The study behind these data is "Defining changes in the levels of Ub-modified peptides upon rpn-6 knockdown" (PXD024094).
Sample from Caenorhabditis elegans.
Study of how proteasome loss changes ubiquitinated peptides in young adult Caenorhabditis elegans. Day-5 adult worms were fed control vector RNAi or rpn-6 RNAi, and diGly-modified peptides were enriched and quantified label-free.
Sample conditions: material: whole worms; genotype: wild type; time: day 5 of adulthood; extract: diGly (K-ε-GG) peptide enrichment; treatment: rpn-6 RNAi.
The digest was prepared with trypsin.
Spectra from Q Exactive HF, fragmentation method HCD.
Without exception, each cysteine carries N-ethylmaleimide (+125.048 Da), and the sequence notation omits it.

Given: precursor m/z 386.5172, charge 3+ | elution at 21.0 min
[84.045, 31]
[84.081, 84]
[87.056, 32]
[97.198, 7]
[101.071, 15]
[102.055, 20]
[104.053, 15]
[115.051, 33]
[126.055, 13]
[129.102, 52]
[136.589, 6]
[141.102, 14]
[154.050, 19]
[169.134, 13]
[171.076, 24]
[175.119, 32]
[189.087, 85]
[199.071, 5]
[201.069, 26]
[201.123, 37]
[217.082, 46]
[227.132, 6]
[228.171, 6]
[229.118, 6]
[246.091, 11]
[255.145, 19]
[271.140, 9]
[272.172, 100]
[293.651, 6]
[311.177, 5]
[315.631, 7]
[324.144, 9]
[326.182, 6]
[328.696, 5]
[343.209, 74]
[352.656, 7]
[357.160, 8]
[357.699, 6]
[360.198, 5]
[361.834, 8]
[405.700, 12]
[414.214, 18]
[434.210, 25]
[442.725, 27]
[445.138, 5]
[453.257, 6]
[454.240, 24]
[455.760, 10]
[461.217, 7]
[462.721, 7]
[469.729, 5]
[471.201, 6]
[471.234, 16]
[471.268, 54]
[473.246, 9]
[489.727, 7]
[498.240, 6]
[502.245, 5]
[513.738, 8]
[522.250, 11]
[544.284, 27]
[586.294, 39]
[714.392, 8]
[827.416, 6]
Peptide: SECK[+114.0429]QAPR (99%)
Mods: a diglycine remnant of ubiquitin on K4 | Formula: C46H76N16O17S | Monoisotopic mass: 1156.5295 Da | Share of listed intensity explained: 44% | Cleavages seen: 6 of 7 | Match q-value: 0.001 | From protein: Ovule protein (C50A2.3, U4PRX0) | Location: 189-196 | Neutral mass: 1156.530 Da
Matched peaks:
- y1, 175.119
- y2, 272.172
- y2++, 136.589
- y3, 343.209
- y4, 471.268
- y6++, 471.234
- b2, 217.082
- b3, 445.138
- y2-NH3, 255.145
- y3-NH3, 326.182
- y4-H2O, 453.257
- y4-NH3, 454.240
- y6-NH3++, 462.721
- b2-H2O, 199.071
- a2, 189.087
- E-H2O immonium, 84.045
- Q immonium, 101.071
- E immonium, 102.055